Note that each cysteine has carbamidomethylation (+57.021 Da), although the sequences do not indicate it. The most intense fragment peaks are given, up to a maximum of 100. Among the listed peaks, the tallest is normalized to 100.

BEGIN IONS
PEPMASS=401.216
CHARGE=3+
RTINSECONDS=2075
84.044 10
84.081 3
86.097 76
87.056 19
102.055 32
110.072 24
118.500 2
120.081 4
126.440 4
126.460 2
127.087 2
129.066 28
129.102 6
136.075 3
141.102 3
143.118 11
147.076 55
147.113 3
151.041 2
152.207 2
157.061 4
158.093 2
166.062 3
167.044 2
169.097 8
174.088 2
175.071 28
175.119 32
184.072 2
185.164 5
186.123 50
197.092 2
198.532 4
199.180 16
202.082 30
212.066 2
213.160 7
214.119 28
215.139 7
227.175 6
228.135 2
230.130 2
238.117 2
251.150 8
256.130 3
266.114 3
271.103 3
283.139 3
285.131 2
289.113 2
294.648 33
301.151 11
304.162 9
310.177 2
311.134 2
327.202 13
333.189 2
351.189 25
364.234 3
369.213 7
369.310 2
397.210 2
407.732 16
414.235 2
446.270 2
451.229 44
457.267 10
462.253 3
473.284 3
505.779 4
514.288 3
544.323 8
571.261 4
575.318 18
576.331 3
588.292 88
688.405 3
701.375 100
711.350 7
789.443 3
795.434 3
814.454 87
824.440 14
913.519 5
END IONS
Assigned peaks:
ion	m/z
y1	175.119
y2	304.162
y3	451.229
y4	588.292
y4^2	294.648
y5	701.375
y5^2	351.189
y6	814.454
y6^2	407.732
y7	913.519
y7^2	457.267
y8^2	514.288
b2	175.071
b3	289.113
y1-NH3	158.093
y4-NH3	571.261
y8-NH3^2	505.779
b2-H2O	157.061
b3-H2O	271.103
a2	147.076
SN-CO internal	174.088
SN-H2O internal	184.072
VL-CO internal	185.164
NV-CO internal	186.123
LL-CO internal	199.180
SN internal	202.082
VL internal	213.160
NV internal	214.119
LL internal	227.175
LH internal	251.150
SNV-H2O internal	283.139
SNV internal	301.151
NVL internal	327.202
LLH internal	364.234
SNVL internal	414.235
Imm-E-H2O	84.044
Imm-L/I	86.097
Imm-N	87.056
Imm-E	102.055
Imm-H	110.072
Imm-F	120.081
Top hit: SSNVLLHFER
P(correct): 0.99
Modifications: none
Theoretical neutral mass: 1200.6251 Da
Explained intensity: 82%
Cleavages seen: 8 of 9
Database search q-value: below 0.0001

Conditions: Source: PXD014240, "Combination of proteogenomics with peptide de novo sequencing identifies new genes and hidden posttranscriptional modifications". Biological source: Sordaria macrospora. Sample details: strain: R19027 (wild type); genotype: wild type; genome: PRJNA391581; material: mycelium; time: 7 days; medium: BMM liquid medium; method: trypsin digestion, pH 8. Digested with trypsin.